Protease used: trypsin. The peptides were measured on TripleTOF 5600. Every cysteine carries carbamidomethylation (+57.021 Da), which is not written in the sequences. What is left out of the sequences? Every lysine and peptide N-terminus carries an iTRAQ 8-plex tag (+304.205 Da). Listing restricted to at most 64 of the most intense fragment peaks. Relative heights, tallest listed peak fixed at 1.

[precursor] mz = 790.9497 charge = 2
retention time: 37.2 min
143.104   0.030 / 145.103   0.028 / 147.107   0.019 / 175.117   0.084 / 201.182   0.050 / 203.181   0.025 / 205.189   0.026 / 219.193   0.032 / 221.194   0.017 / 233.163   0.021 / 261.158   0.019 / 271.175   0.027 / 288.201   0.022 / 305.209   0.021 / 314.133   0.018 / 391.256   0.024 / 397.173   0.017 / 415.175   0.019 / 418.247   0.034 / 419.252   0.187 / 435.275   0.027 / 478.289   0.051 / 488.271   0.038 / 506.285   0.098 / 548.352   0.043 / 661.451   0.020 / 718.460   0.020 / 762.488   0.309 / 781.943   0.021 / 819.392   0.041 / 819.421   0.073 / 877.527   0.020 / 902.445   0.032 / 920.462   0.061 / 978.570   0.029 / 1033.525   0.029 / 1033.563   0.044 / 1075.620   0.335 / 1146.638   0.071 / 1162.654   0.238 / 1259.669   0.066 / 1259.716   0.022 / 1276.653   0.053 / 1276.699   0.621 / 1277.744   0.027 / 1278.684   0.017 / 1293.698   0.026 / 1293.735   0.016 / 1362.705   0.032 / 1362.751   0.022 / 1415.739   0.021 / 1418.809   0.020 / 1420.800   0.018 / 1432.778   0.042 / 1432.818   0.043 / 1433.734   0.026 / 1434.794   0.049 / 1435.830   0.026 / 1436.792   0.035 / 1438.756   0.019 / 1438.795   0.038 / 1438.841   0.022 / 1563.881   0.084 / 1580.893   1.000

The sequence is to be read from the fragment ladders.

The precursor has m/z 790.9497 and charge 2+, which gives a neutral mass of 1579.885 Da.

y series | from C-terminus | start H2O + H+ (19.018):
y1 175.117: +156.099 = R
y2 288.201: +113.084 = L/I
y3 435.275: +147.074 = F
y4 548.352: +113.077 = L/I
y5 661.451: +113.099 = L/I
y6 762.488: +101.037 = T
y7 877.527: +115.039 = D
y8 978.570: +101.043 = T
y9 1075.620: +97.050 = P
y10 1162.654: +87.034 = S
Delta mass, final y ion to intact peptide (MH+): 418.24 = N with the terminal +304.21

The b-ion series, read from the N-terminus, with a start of 1.007 (one proton):
b1 419.252: +418.245 = N with the terminal +304.21
b2 506.285: +87.033 = S
b 819.421: +313.136 = residues left unassigned
b 920.462: +101.041 = T
b 1033.563: +113.101 = L/I
b 1146.638: +113.075 = L/I
b 1293.698: +147.060 = F
Whole peptide (MH+, less water) minus the last b ion: 269.18 = tentatively L/I + R, order unknown

Assigned peptide NSPTDTILFIR, theoretical mass 1579.888 Da. The mass differences alone cannot distinguish L from I.

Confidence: 99%
Assigned peaks:
- precursor, 1580.893
- y9, 1075.620
- y6, 762.488
- y10, 1162.654
- b1, 419.252
- b2, 506.285
- y1, 175.117
- b5, 819.421
- b8, 1146.638
- b6, 920.462
- b9-NH3, 1276.653
- a2, 478.289
- b7, 1033.563
- y4, 548.352
- b2-H2O, 488.271
- y3-NH3, 418.247
- b6-H2O, 902.445
- y8, 978.570
- y3, 435.275
- y2-NH3, 271.175
- b9, 1293.698
- a1, 391.256
- y2, 288.201
- precursor-H2O(2+), 781.943
- y5, 661.451
- y7, 877.527